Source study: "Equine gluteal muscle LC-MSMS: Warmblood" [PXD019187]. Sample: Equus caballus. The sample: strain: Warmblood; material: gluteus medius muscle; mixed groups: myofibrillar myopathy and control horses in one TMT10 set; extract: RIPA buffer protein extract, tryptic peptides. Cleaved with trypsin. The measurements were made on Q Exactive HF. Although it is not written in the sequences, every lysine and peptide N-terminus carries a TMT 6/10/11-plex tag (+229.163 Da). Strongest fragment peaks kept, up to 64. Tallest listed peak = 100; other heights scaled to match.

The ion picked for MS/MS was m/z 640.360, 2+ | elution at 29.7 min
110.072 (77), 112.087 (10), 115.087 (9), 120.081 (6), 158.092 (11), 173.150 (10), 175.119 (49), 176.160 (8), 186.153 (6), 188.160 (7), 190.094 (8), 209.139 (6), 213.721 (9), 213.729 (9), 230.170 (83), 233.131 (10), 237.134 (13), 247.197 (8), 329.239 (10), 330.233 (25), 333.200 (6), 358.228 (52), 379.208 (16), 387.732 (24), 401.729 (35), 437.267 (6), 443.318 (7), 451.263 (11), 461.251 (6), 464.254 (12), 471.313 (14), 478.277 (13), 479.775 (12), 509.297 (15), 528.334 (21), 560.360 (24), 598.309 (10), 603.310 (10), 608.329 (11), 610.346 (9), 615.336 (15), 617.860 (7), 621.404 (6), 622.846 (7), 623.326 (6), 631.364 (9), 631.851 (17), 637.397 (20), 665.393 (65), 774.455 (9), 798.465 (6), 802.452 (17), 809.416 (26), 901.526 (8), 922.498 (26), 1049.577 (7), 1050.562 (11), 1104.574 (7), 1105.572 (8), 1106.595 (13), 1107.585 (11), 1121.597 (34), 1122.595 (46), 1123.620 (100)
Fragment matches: y1 +R at 175.119, y3 +GF at 379.208, y4 +V at 478.277, y5 +H at 615.336, y7 +GH at 809.416, y8 +L at 922.498, b1 +Q at 358.228, b2 +L at 471.313, b3 +G at 528.334, b4 +H at 665.393, b4²⁺ at 333.200, b5 +H at 802.452, b5²⁺ at 401.729, b6 +V at 901.526, b6²⁺ at 451.263, b7²⁺ +G at 479.775, y1-NH3 at 158.092, y4-NH3 at 461.251, y5-NH3 at 598.309, a1 at 330.233, a2 at 443.318, a4 at 637.397, a5 at 774.455, precursor-H2O²⁺ at 631.364, precursor-NH3²⁺ at 631.851, HV-CO internal at 209.139, HV internal at 237.134, Imm-H at 110.072, Imm-R-NH3 at 112.087, Imm-F at 120.081, intact tag at 230.170
Proposed sequence: QLGHHVGFR
Match probability: 99%
Close rivals: none
Modified residues: only the fixed ones; Cleavages seen: 8 of 8; Protein's organism: Equus caballus; Residues whose order the peaks leave open: none